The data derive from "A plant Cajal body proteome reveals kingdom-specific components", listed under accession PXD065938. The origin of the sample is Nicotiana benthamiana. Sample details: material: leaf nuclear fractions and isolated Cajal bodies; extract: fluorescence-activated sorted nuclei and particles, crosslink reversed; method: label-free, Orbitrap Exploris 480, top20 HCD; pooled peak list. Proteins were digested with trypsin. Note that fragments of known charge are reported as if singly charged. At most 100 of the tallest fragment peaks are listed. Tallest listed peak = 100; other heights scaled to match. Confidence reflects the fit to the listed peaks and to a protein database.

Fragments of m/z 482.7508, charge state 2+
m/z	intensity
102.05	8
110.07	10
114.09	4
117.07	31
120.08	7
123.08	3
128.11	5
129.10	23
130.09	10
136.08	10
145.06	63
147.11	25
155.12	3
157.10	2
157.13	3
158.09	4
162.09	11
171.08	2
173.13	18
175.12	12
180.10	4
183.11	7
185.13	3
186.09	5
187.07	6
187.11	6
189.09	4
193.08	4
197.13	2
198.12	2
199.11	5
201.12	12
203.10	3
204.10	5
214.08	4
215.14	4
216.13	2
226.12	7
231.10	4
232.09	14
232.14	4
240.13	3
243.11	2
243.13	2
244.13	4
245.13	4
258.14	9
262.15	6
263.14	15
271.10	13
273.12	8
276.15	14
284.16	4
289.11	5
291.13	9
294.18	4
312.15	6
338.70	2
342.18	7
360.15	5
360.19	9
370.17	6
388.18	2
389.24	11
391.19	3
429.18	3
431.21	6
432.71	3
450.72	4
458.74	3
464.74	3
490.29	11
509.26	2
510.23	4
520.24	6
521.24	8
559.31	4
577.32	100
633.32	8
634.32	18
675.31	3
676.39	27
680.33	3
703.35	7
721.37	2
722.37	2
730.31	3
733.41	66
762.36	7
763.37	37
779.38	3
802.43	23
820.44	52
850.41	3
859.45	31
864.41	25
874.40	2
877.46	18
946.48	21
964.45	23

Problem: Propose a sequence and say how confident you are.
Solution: SGSGVSTLEK
Reliability: very strong, 99%

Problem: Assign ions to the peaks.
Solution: 577.32 y(5), 733.41 y(7), 145.06 b(2), 820.44 y(8), 859.45 y(9)-18, 117.07 a(2), 676.39 y(6), 147.11 y(1), 802.43 y(8)-18, 129.10 y(1)-18, 877.46 y(9), 232.09 b(3), 276.15 y(2), 271.10 b(4)-18, 490.29 y(4), 389.24 y(3), 130.09 y(1)-17, 360.19 a(5), 258.14 y(2)-18, 102.05 imm E, 226.12 SGV-18 internal, 370.17 b(5)-18, 187.11 VS internal, 431.21 STLE internal, 289.11 b(4), 204.10 a(3), 189.09 ST internal, 214.08 b(3)-18, 215.14 TL internal, 559.31 y(5)-18, 244.13 SGV internal, 338.70 y(6)(2+), 243.13 LE internal, 197.13 TL-18 internal, 157.10 GV internal, 388.18 b(5), 171.08 ST-18 internal

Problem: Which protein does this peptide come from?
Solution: ATP synthase subunit beta, chloroplastic (atpB, Q3C1J5, Nicotiana sylvestris), residues 8 to 17 (shared; other genes: 1).

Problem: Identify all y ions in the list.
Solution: y1, y2, y3, y4, y5, y6, y7, y8 and y9.

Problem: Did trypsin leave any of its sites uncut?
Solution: No site was missed.